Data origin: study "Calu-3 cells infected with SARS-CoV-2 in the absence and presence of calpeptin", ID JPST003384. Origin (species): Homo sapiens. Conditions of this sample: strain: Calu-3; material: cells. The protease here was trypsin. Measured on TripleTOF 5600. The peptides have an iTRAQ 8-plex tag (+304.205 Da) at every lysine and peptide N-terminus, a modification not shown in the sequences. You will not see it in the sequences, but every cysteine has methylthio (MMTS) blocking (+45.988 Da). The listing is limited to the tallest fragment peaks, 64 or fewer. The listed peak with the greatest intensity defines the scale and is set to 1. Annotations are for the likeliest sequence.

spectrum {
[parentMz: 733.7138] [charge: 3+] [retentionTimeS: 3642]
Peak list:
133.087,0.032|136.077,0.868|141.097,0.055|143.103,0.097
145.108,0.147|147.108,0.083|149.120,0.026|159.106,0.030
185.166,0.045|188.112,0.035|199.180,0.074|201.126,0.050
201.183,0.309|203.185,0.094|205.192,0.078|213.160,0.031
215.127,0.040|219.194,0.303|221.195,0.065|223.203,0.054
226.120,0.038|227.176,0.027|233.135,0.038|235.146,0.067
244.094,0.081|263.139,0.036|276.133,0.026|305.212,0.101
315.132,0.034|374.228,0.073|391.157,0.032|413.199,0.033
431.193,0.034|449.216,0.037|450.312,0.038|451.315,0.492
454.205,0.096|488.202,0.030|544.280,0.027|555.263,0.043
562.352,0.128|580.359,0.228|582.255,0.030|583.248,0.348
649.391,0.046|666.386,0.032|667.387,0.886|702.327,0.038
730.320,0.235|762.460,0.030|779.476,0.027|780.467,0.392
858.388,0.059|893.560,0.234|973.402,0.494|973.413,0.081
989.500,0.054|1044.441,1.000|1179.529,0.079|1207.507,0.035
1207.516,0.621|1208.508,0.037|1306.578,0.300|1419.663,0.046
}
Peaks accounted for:
- 451.315: y1 +K
- 580.359: y2 +E
- 667.387: y3 +S
- 780.467: y4 +L
- 893.560: y5 +L
- 454.205: b1 +C
- 583.248: b2 +E
- 730.320: b3 +F
- 858.388: b4 +Q
- 973.402: b5 +D
- 1044.441: b6 +A
- 1207.507: b7 +Y
- 1306.578: b8 +V
- 1419.663: b9 +L
- 562.352: y2-18
- 649.391: y3-18
- 762.460: y4-18
- 555.263: a2
- 702.327: a3
- 185.166: internal-VL-28
- 199.180: internal-LL-28
- 213.160: internal-VL
- 227.176: internal-LL
- 244.094: internal-QD
- 263.139: internal-YV
- 276.133: internal-FQ
- 136.077: imm. Y
- 305.212: whole tag
- 1208.508: b7 M+1
Best hit: CEFQDAYVLLSEK (99%)
Molecular formula: C84[13C]14H155N21[15N]2O29S2
Mass error: -0.8 ppm
Share of listed intensity explained: 69%
Source protein: 60 kDa heat shock protein, mitochondrial (HSPD1, P10809)
Protein positions: 237-249
Organism: Homo sapiens
Precursor neutral mass: 2198.120 Da
Order not fixed by the main ion series: none